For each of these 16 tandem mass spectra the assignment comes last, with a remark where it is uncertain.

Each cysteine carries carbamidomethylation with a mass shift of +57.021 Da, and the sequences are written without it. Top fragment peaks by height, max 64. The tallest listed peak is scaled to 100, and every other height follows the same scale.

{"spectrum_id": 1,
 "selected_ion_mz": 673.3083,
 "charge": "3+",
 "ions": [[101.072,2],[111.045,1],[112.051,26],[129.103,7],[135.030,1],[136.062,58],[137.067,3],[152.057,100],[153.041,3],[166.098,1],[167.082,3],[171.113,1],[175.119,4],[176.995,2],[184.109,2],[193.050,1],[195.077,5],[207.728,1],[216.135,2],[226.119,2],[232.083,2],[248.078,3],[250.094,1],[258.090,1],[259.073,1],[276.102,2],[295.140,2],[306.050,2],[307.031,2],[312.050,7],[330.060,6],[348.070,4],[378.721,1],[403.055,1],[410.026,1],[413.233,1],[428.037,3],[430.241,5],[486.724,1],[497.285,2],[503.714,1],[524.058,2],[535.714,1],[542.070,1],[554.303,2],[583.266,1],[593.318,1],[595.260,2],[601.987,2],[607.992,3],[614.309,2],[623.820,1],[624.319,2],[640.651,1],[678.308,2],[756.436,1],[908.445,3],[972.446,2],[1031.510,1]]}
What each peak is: 175.119 y1 | 378.721 y7 2+ | 413.233 y8-H3PO4 2+ | 430.241 y4 | 497.285 b5-H3PO4 | 595.260 b5 | 640.651 precursor-H3PO4 3+ | 756.436 y7
Best hit: RTS[+79.9663]AVPSSTGAS[+79.9663]PTKPSAR
How sure: 0.50
Other possibilities: RT[+79.9663]SAVPSSTGAS[+79.9663]PTKPSAR 0.30; something unlisted 0.20
Same sequence; the site is what is uncertain.

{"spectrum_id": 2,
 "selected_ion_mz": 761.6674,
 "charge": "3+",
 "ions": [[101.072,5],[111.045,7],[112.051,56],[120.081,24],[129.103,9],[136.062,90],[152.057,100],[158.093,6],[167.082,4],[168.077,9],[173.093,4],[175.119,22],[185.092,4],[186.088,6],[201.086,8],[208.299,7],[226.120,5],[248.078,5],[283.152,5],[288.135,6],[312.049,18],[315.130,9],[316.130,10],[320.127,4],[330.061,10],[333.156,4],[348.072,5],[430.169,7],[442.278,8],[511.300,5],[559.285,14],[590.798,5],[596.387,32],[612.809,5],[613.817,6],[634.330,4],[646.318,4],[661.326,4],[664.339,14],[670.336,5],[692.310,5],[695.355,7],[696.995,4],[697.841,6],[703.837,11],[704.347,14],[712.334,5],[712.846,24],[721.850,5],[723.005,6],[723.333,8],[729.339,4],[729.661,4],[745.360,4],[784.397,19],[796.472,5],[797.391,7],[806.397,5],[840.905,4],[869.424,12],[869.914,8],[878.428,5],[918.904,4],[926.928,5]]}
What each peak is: 101.072 a1 | 120.081 Imm-F | 158.093 a2 | 168.077 b2-H2O | 175.119 y1 | 186.088 b2 | 316.130 b3-NH3 | 320.127 internal-GFD | 333.156 b3 | 430.169 b4-H2O | 559.285 y5 | 590.798 y11-H3PO4 2+ | 784.397 y7 | 797.391 y15-H3PO4 2+ | 840.905 y16-H3PO4 2+ | 869.424 y17-H3PO4 2+ | 926.928 y18-H3PO4 2+
Best hit: QGFDGSGEVQGRNS[+79.9663]PQPASER
How sure: 0.99
Other possibilities: none

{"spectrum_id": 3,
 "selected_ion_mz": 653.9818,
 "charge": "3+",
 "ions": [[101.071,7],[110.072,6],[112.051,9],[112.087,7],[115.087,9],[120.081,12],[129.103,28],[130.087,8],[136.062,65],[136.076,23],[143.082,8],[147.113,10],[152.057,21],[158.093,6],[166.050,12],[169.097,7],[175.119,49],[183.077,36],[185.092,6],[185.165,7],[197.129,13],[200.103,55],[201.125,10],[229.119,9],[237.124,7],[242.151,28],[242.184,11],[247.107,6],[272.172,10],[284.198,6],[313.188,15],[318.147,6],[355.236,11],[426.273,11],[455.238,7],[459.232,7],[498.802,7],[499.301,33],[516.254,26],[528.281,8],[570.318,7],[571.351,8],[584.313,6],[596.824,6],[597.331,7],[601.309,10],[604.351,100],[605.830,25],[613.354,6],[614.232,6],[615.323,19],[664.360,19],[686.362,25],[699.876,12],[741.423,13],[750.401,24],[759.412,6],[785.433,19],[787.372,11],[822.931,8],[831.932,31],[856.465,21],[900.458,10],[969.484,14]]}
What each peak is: 101.071 Imm-Q | 112.087 Imm-R-NH3 | 136.076 Imm-Y | 158.093 y1-NH3 | 175.119 y1 | 183.077 b2-NH3 | 200.103 b2 | 499.301 y4 | 570.318 y11-H3PO4 2+ | 664.360 y13-H3PO4 2+ | 699.876 y14-H3PO4 2+ | 750.401 y15-H3PO4 2+ | 831.932 y16-H3PO4 2+
Best hit: AQYTASTGSSLRAS[+79.9663]PNLR
How sure: 0.70
Other possibilities: AQYTASTGS[+79.9663]SLRASPNLR 0.10; AQYTASTGSS[+79.9663]LRASPNLR 0.05
Same sequence; the site is what is uncertain.

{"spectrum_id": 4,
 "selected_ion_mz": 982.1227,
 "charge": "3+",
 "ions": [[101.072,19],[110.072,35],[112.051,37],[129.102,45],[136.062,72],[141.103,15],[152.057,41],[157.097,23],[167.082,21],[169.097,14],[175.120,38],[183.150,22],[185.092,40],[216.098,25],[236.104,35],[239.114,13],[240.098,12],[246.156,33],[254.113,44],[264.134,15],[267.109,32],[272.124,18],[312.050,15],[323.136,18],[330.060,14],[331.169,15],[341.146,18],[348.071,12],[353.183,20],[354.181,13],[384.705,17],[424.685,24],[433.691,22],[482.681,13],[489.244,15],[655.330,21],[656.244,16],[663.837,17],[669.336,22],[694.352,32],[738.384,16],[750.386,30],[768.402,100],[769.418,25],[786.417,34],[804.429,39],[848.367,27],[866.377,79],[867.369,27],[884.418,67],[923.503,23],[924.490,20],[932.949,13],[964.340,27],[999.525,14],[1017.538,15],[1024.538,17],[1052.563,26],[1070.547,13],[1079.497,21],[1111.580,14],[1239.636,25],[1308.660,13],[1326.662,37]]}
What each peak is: 101.072 Imm-Q | 175.120 y1 | 254.113 internal-SPS-H2O | 272.124 internal-SPS | 331.169 y3-H3PO4 | 433.691 y8-H3PO4 2+ | 482.681 y8 2+ | 489.244 y5-H3PO4 | 655.330 b12-NH3 2+ | 656.244 y6-H3PO4 | 663.837 b12 2+ | 866.377 y8-H3PO4 | 923.503 b8 | 932.949 b19-NH3 2+ | 964.340 y8 | 1024.538 b9 | 1079.497 y11-H3PO4 | 1111.580 b10 | 1239.636 b11 | 1308.660 b12-H2O | 1326.662 b12
Best hit: KPLAQQQETSQSPSSVAGGVPLS[+79.9663]GTSS[+79.9663]R
How sure: 0.35
Other possibilities: KPLAQQQETSQSPSSVAGGVPLS[+79.9663]GTS[+79.9663]SR 0.30; KPLAQQQETSQSPSSVAGGVPLS[+79.9663]GT[+79.9663]SSR 0.20; something unlisted 0.15
Same sequence; the site is what is uncertain.

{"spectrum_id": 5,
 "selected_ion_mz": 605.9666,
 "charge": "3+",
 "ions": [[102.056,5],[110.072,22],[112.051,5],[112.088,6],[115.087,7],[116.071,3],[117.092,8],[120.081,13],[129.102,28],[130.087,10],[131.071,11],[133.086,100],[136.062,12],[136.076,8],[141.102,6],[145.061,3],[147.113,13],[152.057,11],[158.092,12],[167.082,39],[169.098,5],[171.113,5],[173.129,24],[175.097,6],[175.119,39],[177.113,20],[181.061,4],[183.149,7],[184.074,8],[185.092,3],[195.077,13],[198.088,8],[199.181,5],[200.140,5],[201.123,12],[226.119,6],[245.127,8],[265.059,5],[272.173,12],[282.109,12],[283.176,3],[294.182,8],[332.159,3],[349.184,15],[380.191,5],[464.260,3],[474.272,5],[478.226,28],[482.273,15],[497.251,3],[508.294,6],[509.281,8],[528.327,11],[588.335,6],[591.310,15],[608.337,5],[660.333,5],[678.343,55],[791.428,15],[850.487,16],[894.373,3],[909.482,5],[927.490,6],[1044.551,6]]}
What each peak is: 102.056 Imm-E | 112.088 Imm-R-NH3 | 145.061 b2 | 158.092 y1-NH3 | 175.097 y3 2+ | 175.119 y1 | 198.088 b3-H2O | 245.127 y2-NH3 | 332.159 y3-NH3 | 349.184 y3 | 478.226 y4 | 591.310 y5 | 660.333 y6-H2O | 678.343 y6 | 791.428 y7 | 894.373 b9-H2O | 927.490 b10-H3PO4
Best hit: GSANVSKTS[+79.9663]LISIESSR
How sure: 0.35
Other possibilities: GSANVS[+79.9663]KTSLISIESSR 0.35; GSANVSKT[+79.9663]SLISIESSR 0.15; something unlisted 0.15
Same sequence; the site is what is uncertain.

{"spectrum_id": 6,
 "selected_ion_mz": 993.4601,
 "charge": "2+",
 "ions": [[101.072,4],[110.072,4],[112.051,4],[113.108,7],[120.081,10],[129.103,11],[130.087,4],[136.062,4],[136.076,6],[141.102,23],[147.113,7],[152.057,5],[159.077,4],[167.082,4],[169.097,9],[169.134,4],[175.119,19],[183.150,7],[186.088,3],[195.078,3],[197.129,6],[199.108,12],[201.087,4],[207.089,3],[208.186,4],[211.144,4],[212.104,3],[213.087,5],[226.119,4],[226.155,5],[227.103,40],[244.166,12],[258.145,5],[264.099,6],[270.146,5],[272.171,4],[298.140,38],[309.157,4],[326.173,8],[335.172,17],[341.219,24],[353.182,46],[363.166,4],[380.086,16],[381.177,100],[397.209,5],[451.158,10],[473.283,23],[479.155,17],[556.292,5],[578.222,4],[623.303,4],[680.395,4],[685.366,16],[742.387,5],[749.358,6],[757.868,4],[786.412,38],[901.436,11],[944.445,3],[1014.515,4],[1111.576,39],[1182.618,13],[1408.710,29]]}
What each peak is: 101.072 Imm-Q | 141.102 internal-AP-CO | 169.097 internal-AP | 169.134 internal-VP-CO | 175.119 y1 | 183.150 internal-PL-CO | 186.088 internal-NA | 195.078 b2-H2O | 197.129 internal-VP | 199.108 internal-TP | 201.087 internal-EA | 211.144 internal-PL | 213.087 b2 | 227.103 internal-PE | 298.140 internal-PEA | 326.173 internal-VPE | 380.086 b3 | 381.177 b4-H3PO4 | 397.209 internal-VPEA | 451.158 a4 | 473.283 y4 | 479.155 b4 | 556.292 y10 2+ | 578.222 b5 | 623.303 internal-PEAPLD | 685.366 y6 | 786.412 y7 | 901.436 y8 | 1014.515 y9 | 1111.576 y10 | 1182.618 y11 | 1408.710 y13
Best hit: [-17.0265]-QTS[+79.9663]VVPEAPLDTPDNALR
How sure: 0.98
Other possibilities: none

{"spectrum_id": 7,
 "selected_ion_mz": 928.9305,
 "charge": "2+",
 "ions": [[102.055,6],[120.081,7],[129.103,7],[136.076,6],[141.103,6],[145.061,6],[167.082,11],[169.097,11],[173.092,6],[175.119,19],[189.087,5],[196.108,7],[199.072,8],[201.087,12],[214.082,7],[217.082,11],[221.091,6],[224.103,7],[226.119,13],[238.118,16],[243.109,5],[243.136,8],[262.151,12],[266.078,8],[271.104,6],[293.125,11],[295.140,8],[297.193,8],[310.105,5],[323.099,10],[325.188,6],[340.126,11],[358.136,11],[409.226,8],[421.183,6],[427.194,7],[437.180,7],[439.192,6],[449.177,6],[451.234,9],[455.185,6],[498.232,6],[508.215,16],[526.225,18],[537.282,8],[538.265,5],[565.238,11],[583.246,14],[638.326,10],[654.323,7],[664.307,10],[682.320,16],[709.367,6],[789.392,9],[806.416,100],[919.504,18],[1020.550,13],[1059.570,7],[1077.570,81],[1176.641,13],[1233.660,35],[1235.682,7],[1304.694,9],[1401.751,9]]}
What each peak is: 120.081 Imm-F | 141.103 internal-PA-CO | 145.061 b2 | 169.097 internal-PA | 173.092 internal-AT | 175.119 y1 | 214.082 b3-H2O | 226.119 internal-PAG | 262.151 y2 | 271.104 b4-H2O | 325.188 internal-PAGV | 358.136 b5-H3PO4 | 455.185 b6-H3PO4 | 526.225 b7-H3PO4 | 537.282 y4 | 583.246 b8-H3PO4 | 638.326 y5 | 682.320 b9-H3PO4 | 709.367 y6 | 789.392 y7-NH3 | 806.416 y7 | 919.504 y8 | 1020.550 y9 | 1077.570 y10 | 1176.641 y11 | 1233.660 y12 | 1304.694 y13 | 1401.751 y14
Best hit: SGSGS[+79.9663]PAGVGTLPATQFSR
How sure: 0.65
Other possibilities: SGS[+79.9663]GSPAGVGTLPATQFSR 0.30; S[+79.9663]GSGSPAGVGTLPATQFSR 0.05
Same sequence; the site is what is uncertain.

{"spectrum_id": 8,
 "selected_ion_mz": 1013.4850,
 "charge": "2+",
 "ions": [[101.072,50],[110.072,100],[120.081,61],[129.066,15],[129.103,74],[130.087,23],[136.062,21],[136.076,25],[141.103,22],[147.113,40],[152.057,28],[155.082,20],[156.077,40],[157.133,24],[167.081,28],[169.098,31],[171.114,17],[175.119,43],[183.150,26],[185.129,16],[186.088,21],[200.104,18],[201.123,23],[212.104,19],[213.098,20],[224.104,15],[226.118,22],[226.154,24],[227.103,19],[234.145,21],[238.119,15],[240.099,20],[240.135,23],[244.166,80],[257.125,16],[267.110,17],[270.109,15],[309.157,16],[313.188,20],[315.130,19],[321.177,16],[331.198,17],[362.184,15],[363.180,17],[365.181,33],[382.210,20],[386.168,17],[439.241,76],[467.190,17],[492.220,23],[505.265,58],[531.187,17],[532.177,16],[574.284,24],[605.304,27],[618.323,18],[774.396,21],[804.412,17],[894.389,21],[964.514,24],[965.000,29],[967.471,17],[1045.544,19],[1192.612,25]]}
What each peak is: 101.072 Imm-Q | 110.072 Imm-H | 120.081 Imm-F | 129.103 y1-H2O | 130.087 y1-NH3 | 147.113 y1 | 157.133 a2 | 185.129 b2 | 234.145 y2 | 313.188 b3 | 321.177 y3 | 505.265 y5 | 574.284 y6-H3PO4 | 774.396 y8-H3PO4 | 804.412 b16-H3PO4 2+
Best hit: ALQQASHFSALSIS[+79.9663]PSSSK
How sure: 0.85
Other possibilities: ALQQASHFSALS[+79.9663]ISPSSSK 0.05; ALQQASHFS[+79.9663]ALSISPSSSK 0.05
Same sequence; the site is what is uncertain.

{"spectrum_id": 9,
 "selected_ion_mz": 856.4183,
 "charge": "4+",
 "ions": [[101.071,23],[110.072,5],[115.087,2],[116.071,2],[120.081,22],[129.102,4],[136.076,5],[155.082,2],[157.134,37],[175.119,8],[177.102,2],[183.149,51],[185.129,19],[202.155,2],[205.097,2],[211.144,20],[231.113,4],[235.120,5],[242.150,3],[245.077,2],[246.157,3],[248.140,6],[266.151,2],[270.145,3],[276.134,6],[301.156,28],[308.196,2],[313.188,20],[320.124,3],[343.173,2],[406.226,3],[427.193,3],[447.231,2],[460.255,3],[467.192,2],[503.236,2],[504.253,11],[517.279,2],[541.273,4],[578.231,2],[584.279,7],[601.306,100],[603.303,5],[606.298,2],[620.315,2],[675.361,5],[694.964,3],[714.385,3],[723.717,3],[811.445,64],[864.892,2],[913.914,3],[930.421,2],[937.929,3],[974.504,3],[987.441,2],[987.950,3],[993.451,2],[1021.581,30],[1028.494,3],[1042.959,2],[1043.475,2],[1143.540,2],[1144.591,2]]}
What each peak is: 101.071 Imm-Q | 110.072 Imm-H | 120.081 Imm-F | 155.082 internal-PG | 157.134 a2 | 175.119 y1 | 177.102 internal-FG-CO | 183.149 internal-PI-CO | 185.129 b2 | 205.097 internal-FG | 211.144 internal-PI | 235.120 internal-PH | 242.150 internal-IQ | 245.077 internal-DE | 246.157 y2 | 248.140 internal-QF-CO | 276.134 internal-QF | 301.156 y6 2+ | 308.196 internal-PIP | 313.188 b3 | 320.124 internal-GFD | 343.173 y3-NH3 | 406.226 y8 2+ | 427.193 internal-THST | 447.231 y4 | 460.255 b4 | 467.192 internal-FGFD | 504.253 y5 | 517.279 b5 | 584.279 y6-NH3 | 601.306 y6 | 714.385 y7 | 811.445 y8 | 974.504 y20-H3PO4 2+ | 1021.581 y10
Best hit: AIQFGFDESPAITHSTPHAAGS[+79.9663]VPIPIPGSNAR
How sure: 0.35
Other possibilities: AIQFGFDESPAITHST[+79.9663]PHAAGSVPIPIPGSNAR 0.20; AIQFGFDES[+79.9663]PAITHSTPHAAGSVPIPIPGSNAR 0.15; AIQFGFDESPAITHS[+79.9663]TPHAAGSVPIPIPGSNAR 0.10; something unlisted 0.20
Same sequence; the site is what is uncertain.

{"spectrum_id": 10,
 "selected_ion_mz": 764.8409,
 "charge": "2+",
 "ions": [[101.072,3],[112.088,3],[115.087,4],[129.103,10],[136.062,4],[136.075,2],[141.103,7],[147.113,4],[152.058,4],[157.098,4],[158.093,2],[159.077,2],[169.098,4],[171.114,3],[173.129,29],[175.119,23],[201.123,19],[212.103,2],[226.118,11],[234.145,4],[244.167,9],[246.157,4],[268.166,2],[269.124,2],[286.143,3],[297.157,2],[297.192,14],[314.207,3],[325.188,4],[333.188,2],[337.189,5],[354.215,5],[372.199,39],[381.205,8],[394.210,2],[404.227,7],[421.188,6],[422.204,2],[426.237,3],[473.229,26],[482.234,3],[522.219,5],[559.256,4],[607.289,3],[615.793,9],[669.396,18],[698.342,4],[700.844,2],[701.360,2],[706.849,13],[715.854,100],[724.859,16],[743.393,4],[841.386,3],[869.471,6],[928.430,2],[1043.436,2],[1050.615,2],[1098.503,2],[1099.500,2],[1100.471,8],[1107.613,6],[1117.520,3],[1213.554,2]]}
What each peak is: 112.088 Imm-R-NH3 | 158.093 y1-NH3 | 159.077 internal-AS | 171.114 internal-IG | 173.129 a2 | 175.119 y1 | 201.123 b2 | 246.157 y2 | 314.207 b3 | 333.188 y3 | 372.199 y8-H3PO4 2+ | 404.227 y4 | 421.188 y8 2+ | 473.229 y10-H3PO4 2+ | 522.219 y10 2+ | 559.256 y12-H3PO4 2+ | 615.793 y13-H3PO4 2+ | 715.854 precursor-H3PO4 2+ | 743.393 y8-H3PO4 | 1043.436 y10 | 1098.503 b12-H3PO4
Best hit: SLIGDSDGGRS[+79.9663]ASAR
How sure: 0.98
Other possibilities: none

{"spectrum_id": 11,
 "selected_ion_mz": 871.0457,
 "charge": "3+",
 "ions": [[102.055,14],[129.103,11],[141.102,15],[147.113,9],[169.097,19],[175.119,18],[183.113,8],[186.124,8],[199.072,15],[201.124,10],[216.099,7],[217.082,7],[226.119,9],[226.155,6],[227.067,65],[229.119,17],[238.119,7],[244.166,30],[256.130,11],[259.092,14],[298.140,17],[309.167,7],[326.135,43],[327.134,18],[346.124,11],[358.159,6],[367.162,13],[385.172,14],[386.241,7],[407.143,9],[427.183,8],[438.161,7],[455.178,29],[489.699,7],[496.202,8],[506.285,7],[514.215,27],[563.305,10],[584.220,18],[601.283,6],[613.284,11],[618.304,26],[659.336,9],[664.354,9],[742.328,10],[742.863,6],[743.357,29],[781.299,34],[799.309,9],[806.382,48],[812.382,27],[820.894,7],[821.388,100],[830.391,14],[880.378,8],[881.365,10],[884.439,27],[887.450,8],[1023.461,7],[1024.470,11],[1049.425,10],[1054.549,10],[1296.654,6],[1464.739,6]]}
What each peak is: 175.119 y1 | 407.143 b3-H3PO4 | 489.699 b9-H3PO4 2+ | 506.285 y4 | 563.305 y5 | 664.354 y6 | 884.439 y8 | 1049.425 b10-H3PO4 | 1054.549 y10 | 1296.654 y13 | 1464.739 y15
Best hit: S[+79.9663]RT[+79.9663]PMTGQGAPAGGQGIGYTGPPHR
How sure: 0.80
Other possibilities: S[+79.9663]RTPMT[+79.9663]GQGAPAGGQGIGYTGPPHR 0.05; something unlisted 0.15
Same sequence; the site is what is uncertain.

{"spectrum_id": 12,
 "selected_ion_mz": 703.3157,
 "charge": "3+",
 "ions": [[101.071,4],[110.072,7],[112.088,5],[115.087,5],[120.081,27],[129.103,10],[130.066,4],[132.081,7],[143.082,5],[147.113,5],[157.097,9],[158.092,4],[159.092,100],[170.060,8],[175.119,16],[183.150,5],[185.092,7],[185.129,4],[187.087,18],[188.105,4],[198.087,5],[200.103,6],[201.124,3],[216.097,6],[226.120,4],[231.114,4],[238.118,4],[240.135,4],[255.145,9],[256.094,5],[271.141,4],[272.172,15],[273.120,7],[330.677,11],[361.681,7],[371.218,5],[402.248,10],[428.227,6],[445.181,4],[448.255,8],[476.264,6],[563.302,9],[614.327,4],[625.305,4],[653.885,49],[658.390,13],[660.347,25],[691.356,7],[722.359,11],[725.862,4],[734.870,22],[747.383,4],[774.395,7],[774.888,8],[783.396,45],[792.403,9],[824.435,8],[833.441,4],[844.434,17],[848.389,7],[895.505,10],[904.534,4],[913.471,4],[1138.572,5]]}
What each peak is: 101.071 Imm-Q | 112.088 Imm-R-NH3 | 120.081 Imm-F | 157.097 internal-PS-CO | 158.092 y1-NH3 | 159.092 Imm-W | 175.119 y1 | 185.092 internal-PS | 226.120 internal-PQ | 231.114 a2 | 255.145 y2-NH3 | 272.172 y2 | 330.677 y6 2+ | 428.227 internal-PSSR | 445.181 b3 | 476.264 y4 | 563.302 y5 | 660.347 y6 | 691.356 y13-H3PO4 2+ | 734.870 y14-H3PO4 2+ | 747.383 y7 | 783.396 y15-H3PO4 2+ | 844.434 y8 | 1138.572 y11-H3PO4
Best hit: [-17.0265]-QFWPSSRPQS[+79.9663]PSPSGFPR
How sure: 0.95
Other possibilities: none

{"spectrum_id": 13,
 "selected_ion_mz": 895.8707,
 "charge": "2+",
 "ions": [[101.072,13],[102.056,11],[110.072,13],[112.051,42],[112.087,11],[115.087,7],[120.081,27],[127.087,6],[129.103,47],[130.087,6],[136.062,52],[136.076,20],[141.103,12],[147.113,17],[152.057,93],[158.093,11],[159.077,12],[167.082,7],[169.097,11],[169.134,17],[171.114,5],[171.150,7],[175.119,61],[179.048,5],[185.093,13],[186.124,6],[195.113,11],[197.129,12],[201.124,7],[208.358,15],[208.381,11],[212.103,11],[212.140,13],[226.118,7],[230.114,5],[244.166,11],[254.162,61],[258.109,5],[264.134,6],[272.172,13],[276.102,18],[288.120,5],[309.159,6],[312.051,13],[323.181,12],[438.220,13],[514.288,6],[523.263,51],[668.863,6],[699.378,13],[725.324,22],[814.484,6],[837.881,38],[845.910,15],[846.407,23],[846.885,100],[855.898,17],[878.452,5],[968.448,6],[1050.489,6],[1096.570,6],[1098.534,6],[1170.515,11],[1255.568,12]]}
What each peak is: 112.087 Imm-R-NH3 | 120.081 Imm-F | 158.093 y1-NH3 | 175.119 y1 | 254.162 b2 | 323.181 b3-H3PO4 | 523.263 y5 | 725.324 y7 | 846.885 precursor-H3PO4 2+ | 968.448 b10-H3PO4 | 1170.515 b12-H3PO4 | 1255.568 y13
Best hit: RPS[+79.9663]DSAIGSDSDGSFGR
How sure: 0.85
Other possibilities: something unlisted 0.15

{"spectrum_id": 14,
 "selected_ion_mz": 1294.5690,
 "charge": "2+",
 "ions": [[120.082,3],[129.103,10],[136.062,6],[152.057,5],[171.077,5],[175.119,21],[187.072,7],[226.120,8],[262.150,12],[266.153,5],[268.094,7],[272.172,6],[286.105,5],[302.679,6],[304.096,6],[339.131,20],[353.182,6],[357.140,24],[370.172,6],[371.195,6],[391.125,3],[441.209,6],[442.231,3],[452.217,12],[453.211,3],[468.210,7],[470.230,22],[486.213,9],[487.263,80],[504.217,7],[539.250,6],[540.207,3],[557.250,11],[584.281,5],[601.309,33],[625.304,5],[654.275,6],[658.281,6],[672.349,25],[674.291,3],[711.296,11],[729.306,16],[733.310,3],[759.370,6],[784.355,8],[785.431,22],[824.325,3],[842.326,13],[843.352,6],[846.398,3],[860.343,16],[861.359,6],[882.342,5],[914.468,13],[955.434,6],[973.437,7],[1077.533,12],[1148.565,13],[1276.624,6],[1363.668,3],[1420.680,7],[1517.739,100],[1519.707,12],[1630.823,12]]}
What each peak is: 175.119 y1 | 187.072 b2 | 226.120 internal-PQ | 262.150 y2 | 304.096 internal-DGM | 357.140 b4-H2O | 370.172 internal-PGSQ | 441.209 internal-PGSQA | 470.230 b5-H2O | 487.263 y4 | 557.250 b6-H3PO4 | 584.281 y5-NH3 | 601.309 y5 | 672.349 y6 | 729.306 b8-H3PO4 | 759.370 y14 2+ | 785.431 y7 | 860.343 b9-H3PO4 | 914.468 y8 | 973.437 b10-H3PO4 | 1077.533 y9 | 1148.565 y10 | 1276.624 y11 | 1363.668 y12 | 1420.680 y13 | 1517.739 y14 | 1630.823 y15
Best hit: ADSTLS[+79.9663]DGMLPGSQAYELANPQSR
How sure: 0.50
Other possibilities: ADST[+79.9663]LSDGMLPGSQAYELANPQSR 0.30; ADS[+79.9663]TLSDGMLPGSQAYELANPQSR 0.20
Same sequence; the site is what is uncertain.

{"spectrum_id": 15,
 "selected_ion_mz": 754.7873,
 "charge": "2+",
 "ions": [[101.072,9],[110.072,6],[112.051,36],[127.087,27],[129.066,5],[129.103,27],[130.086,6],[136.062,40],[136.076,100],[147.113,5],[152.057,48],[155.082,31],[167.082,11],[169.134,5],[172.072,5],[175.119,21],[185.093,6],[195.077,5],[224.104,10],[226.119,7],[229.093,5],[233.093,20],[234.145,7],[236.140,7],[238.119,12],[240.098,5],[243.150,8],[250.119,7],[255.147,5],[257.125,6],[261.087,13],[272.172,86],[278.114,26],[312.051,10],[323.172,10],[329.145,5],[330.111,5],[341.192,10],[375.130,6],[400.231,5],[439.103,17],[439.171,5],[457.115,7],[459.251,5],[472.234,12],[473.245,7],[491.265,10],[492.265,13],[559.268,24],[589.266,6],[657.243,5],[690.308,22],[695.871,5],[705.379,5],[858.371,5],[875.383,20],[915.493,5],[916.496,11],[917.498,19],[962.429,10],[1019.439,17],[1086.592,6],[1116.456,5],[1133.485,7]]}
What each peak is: 101.072 Imm-Q | 136.076 Imm-Y | 172.072 internal-NG | 175.119 y1 | 229.093 internal-NN | 250.119 a2 | 255.147 y2-NH3 | 261.087 b2-NH3 | 272.172 y2 | 278.114 b2 | 341.192 y3-H3PO4 | 375.130 b3-NH3 | 439.171 y3 | 472.234 y4-H3PO4 | 559.268 y5-H3PO4 | 657.243 y5 | 690.308 y6-H3PO4 | 875.383 y8-H3PO4 | 1019.439 y10-H3PO4 | 1133.485 y11-H3PO4
Best hit: YNNGSGQMSMS[+79.9663]PR
How sure: 0.99
Other possibilities: none

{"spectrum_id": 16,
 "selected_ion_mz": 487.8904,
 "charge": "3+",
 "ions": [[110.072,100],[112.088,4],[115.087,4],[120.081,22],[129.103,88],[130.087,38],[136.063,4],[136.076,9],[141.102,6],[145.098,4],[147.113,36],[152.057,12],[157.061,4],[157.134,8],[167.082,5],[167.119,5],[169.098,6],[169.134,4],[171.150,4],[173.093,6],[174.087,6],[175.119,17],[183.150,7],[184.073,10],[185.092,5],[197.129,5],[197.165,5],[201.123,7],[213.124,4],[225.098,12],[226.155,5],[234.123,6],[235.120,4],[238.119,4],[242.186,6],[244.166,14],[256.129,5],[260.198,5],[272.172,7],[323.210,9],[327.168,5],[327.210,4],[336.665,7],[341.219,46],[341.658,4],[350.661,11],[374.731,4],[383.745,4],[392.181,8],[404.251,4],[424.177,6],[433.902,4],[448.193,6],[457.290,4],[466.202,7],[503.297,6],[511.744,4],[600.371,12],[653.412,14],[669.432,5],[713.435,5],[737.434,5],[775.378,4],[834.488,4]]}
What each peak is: 110.072 Imm-H | 129.103 y1-H2O | 130.087 y1-NH3 | 147.113 y1 | 225.098 b2 | 242.186 y2-H2O | 260.198 y2 | 350.661 b7-H3PO4 2+ | 404.251 y4 | 424.177 b8-H3PO4 2+ | 466.202 b5-H3PO4 | 600.371 y6-CH4SO | 737.434 y7-CH4SO | 834.488 y8-CH4SO
Best hit: HSAST[+79.9663]PHM[+15.9949]LSGLK
How sure: 0.80
Other possibilities: HSAS[+79.9663]TPHM[+15.9949]LSGLK 0.20
Same sequence; the site is what is uncertain.

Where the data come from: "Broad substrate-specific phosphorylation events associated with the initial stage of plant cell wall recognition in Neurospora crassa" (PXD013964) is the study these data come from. The sample analysed here came from Neurospora crassa. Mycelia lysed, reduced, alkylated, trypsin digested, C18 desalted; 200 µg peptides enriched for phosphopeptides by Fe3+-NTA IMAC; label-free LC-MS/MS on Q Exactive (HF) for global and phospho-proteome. The sample was digested using trypsin.